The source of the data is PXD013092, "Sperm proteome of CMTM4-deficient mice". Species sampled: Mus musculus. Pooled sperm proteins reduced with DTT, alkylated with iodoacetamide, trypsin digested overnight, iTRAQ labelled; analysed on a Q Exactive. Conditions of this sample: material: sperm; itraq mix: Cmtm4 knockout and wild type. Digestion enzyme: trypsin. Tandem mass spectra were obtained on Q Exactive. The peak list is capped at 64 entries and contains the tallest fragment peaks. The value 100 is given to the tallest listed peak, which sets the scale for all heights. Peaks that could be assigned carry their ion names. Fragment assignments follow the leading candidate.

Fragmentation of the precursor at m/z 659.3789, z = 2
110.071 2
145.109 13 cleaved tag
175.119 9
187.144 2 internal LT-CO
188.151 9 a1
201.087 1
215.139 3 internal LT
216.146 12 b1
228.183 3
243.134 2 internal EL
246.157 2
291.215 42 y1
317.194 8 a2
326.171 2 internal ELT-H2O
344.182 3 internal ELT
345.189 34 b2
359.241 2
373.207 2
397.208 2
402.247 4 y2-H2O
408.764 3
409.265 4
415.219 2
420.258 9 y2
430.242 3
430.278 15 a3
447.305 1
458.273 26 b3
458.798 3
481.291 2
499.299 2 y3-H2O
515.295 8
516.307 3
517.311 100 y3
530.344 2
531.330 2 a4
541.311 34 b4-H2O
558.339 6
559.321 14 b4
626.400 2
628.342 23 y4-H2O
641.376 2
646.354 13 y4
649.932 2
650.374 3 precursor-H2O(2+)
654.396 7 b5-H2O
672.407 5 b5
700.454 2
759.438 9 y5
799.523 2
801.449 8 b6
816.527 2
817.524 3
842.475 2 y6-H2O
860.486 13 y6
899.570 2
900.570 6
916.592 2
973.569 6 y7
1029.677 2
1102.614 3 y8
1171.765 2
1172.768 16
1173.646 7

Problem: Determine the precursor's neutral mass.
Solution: Computed: 1316.743 Da. Method: (m/z − 1.00728) × 2.

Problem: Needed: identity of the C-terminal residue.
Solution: Lysine (K).

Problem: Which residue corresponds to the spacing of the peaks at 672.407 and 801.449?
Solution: The peaks are 129.042 apart, matching glutamate (E) with residue mass 129.043.

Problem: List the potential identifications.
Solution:
1. [iTRAQ4plex]-AELTIEPEK[iTRAQ4plex] | 99%

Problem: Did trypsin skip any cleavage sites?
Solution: No.

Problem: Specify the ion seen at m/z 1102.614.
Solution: m/z 1102.614 is identified as y8, representing the last 8 residues (ELTIEPEK), charge 1+.

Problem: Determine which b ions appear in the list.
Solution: b1, b2, b3, b4, b5 and b6.

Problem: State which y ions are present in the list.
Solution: y1, y2, y3, y4, y5, y6, y7 and y8.